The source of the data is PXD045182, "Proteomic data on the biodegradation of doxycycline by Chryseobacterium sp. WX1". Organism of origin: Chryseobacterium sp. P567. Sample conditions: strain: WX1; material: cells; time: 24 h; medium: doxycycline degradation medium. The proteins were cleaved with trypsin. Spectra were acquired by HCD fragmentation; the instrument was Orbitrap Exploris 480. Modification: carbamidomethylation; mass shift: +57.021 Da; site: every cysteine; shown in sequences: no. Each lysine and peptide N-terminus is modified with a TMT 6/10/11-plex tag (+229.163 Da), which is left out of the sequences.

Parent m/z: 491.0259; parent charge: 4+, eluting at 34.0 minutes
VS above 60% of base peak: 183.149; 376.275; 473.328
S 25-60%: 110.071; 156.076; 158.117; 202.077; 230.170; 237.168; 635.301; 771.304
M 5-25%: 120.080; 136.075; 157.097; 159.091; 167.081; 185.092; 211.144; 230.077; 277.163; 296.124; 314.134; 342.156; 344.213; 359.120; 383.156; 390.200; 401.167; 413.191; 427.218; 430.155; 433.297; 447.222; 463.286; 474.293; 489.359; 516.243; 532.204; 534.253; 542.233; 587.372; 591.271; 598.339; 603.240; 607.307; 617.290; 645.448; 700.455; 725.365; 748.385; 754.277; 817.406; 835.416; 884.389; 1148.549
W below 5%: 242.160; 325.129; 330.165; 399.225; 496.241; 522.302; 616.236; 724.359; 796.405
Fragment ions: 230.170: whole tag, 237.168: y2 2+, 296.124: internal PSE-H2O, 314.134: internal PSE, 330.165: internal SEL, 376.275: y1, 390.200: b1, 399.225: internal TLSP, 401.167: internal SPSE, 427.218: internal PSEL, 447.222: b2, 463.286: y6-NH3 2+, 473.328: y2, 516.243: b3-H2O, 534.253: b3, 587.372: y3, 607.307: a4, 617.290: b4-H2O, 635.301: b4, 700.455: y4, 748.385: b5, 817.406: b6-H2O, 835.416: b6, 1148.549: b9
Plausible peptides:
- CGSTLSPSELINPK (0.99)
Chemical formula: C79[13C]8H147N19[15N]2O27S; Monoisotopic mass: 1960.0705 Da; Bonds covered: 11 of 13; Observed mass: 1960.074 Da